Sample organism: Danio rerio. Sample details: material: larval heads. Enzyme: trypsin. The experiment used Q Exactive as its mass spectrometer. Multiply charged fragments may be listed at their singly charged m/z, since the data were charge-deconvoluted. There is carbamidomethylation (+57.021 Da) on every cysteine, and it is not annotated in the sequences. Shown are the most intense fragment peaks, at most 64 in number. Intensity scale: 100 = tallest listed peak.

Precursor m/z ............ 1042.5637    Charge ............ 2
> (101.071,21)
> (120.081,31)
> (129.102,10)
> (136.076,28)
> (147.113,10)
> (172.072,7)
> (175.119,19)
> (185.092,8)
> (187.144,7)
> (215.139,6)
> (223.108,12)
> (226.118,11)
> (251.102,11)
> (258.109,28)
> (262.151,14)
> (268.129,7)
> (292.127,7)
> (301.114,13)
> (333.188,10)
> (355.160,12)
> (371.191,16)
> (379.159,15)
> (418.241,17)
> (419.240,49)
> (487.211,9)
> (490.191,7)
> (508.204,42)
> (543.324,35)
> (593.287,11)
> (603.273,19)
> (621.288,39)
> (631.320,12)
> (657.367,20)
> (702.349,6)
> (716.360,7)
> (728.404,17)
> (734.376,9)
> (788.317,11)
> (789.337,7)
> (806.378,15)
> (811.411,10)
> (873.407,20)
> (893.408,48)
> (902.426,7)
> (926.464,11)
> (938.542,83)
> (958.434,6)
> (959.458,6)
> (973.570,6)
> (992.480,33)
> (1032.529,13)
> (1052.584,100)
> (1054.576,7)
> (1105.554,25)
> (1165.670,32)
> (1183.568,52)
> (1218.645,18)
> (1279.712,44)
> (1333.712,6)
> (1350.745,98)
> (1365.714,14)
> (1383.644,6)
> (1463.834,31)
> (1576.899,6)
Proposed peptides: {"SYQELIANINPIANPLASR": "firm"}
Molecular formula: C92H150N26O29; Calculated mass: 2083.1062 Da; Mass error: +3.2 ppm; Explained intensity: 60%; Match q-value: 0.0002; Protein's organism: Danio rerio; Residues the ladder does not order: S1-Y2, P11-I12, P15-L16
Matched peaks: 175.119 [y1], 262.151 [y2], 333.188 [y3], 543.324 [y5], 657.367 [y6], 728.404 [y7], 938.542 [y9], 1052.584 [y10], 1165.670 [y11], 1279.712 [y12], 1350.745 [y13], 1463.834 [y14], 251.102 [b2], 379.159 [b3], 508.204 [b4], 621.288 [b5], 734.376 [b6], 1032.529 [b9], 1333.712 [y13-17], 490.191 [b4-18], 603.273 [b5-18], 716.360 [b6-18], 902.426 [b8-17], 223.108 [a2], 258.109 [internal-QE], 292.127 [internal-YQ], 371.191 [internal-QEL], 101.071 [immonium Q], 136.076 [immonium Y]